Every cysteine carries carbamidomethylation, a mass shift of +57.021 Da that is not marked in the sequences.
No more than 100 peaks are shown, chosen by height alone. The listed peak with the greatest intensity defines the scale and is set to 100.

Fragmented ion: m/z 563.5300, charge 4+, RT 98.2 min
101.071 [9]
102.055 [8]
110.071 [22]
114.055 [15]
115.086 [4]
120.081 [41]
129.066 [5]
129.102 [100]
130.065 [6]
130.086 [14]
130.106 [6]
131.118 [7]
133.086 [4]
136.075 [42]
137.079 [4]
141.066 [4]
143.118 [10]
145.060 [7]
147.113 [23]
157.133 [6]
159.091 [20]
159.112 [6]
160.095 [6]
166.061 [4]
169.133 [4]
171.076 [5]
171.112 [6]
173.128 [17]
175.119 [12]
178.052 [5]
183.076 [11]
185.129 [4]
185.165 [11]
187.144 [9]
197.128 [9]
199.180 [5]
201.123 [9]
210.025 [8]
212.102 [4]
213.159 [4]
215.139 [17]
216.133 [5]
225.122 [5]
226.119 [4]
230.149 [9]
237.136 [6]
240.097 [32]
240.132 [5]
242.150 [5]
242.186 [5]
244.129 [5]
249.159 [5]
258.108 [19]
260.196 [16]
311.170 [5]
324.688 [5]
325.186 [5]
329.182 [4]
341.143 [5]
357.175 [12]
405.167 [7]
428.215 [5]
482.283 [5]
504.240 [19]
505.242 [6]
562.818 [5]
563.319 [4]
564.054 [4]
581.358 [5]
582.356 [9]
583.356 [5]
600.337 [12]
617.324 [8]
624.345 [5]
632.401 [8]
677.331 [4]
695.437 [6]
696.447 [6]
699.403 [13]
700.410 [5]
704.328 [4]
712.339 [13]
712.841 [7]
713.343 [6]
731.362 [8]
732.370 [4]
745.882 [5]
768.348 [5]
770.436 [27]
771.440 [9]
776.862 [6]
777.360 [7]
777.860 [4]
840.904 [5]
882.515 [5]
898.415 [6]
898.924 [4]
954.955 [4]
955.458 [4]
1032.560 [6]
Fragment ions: 136.075: imm Y; 504.240: y4; 114.055: b1; 712.339: y12 2+; 699.403: b6; 357.175: y6-H2O 2+; 617.324: y5; 102.055: imm E; 731.362: y6; 712.841: y12 2+ 13C; 405.167: y3; 777.360: y13 2+ 13C; 776.862: y13 2+; 713.343: y12 2+ 13C2; 505.242: y4 13C; 898.415: y15 2+; 840.904: y14 2+; 700.410: b6 13C; 768.348: y13-NH3 2+; 732.370: y6 13C; 777.860: y13 2+ 13C2; 955.458: y16 2+ 13C; 954.955: y16 2+; 898.924: y15 2+ 13C; 137.079: imm Y 13C
Best candidate: (+42.01)-ATKIDKEACRAAYNLVRDD
Chance of being right: 90%
Close rivals: none in contention
Modified residues: acetylation on the N-terminus
Molecular formula: C94H155N29O33S
Share of listed intensity explained: 23%

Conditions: The specimen is from Homo sapiens. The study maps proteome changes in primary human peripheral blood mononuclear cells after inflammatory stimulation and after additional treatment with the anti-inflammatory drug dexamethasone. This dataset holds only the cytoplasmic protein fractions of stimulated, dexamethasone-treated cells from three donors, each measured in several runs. Peptide fragmentation: HCD.